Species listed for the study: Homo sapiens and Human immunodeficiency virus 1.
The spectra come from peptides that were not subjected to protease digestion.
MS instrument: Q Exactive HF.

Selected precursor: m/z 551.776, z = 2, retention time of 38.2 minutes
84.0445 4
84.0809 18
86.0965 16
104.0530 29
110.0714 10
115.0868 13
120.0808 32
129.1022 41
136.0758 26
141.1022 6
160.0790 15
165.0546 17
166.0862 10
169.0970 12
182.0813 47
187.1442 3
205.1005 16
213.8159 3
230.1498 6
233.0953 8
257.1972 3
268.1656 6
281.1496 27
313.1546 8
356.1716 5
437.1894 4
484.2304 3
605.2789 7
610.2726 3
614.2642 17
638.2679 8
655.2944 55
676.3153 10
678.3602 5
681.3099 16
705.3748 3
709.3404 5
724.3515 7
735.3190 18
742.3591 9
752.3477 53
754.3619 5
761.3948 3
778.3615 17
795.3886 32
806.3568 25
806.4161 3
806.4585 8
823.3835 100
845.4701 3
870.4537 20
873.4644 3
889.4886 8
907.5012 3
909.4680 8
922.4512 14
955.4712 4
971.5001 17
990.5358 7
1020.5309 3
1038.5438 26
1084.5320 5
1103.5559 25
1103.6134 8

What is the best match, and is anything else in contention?
MTKKPGM[Oxidation]FF
Match confidence: confident

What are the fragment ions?
120.0808 → imm F
104.0530 → imm M
870.4537 → y7
84.0809 → imm K-NH3
614.2642 → y5
971.5001 → y8
205.1005 → a2
166.0862 → y1
742.3591 → y6
233.0953 → b2
313.1546 → y2
806.4585 → y7-CH4SO
678.3602 → y6-CH4SO
907.5012 → y8-CH4SO
873.4644 → b8-CH4SO
Further peaks fit a co-eluting peptide: FAHQGNPAVY, charge 2, m/z 552.27; its peaks: y1 182.0813, y2 281.1496, b3 356.1716, b4 484.2304, b6 655.2944, b7 752.3477, b8 823.3835, b9 922.4512